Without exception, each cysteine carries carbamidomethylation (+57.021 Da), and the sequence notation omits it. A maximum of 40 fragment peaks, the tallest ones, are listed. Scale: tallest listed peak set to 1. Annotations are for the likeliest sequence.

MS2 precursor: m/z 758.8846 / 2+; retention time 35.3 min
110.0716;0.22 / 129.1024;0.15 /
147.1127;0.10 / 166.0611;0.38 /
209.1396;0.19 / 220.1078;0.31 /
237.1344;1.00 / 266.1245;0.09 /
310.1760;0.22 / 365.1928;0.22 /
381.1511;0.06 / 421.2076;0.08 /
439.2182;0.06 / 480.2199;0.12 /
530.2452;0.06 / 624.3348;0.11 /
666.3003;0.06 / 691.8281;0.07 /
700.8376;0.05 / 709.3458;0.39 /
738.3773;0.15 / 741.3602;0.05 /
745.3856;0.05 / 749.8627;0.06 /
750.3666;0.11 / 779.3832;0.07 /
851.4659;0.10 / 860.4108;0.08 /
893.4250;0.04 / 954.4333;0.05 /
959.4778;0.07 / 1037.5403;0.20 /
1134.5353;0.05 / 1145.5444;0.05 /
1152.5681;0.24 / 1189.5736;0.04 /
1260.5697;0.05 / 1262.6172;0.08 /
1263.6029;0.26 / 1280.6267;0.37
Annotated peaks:
m/z 147.11: y1 +K
m/z 310.18: y2 +Y
m/z 439.22: y3 +E
m/z 624.33: y5 +GK
m/z 738.38: y6 +N
m/z 851.47: y7 +L
m/z 1037.54: y8 +W
m/z 1152.57: y9 +D
m/z 1280.63: y10 +Q
m/z 709.35: y11++ +H
m/z 237.13: b2 +VH
m/z 365.19: b3 +Q
m/z 480.22: b4 +D
m/z 666.30: b5 +W
m/z 779.38: b6 +L
m/z 893.43: b7 +N
m/z 129.10: y1-H2O
m/z 421.21: y3-H2O
m/z 1262.62: y10-H2O
m/z 1263.60: y10-NH3
m/z 700.84: y11-NH3++
m/z 1189.57: b10-H2O
m/z 209.14: a2
m/z 750.37: parent-NH3++
m/z 266.12: HQ internal
m/z 381.15: HQD internal
m/z 110.07: Imm-H
Sequence: VHQDWLNGKEYK (confidence 99%)
Elemental formula: C69H101N19O20
Monoisotopic mass: 1515.7470 Da
Matched intensity: 78%
Bonds covered: 10 of 11
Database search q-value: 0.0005
Protein: Immunoglobulin heavy constant gamma 2 (IGHG2, P01859)
Residues: 188-199
Precursor neutral mass: 1515.755 Da

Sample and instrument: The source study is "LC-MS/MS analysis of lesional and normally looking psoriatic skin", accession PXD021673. Species: Homo sapiens. Recorded for this sample: material: healthy skin; clinical group: healthy volunteer. Protease used: trypsin. The instrument in this experiment was Q Exactive; ions were fragmented by HCD.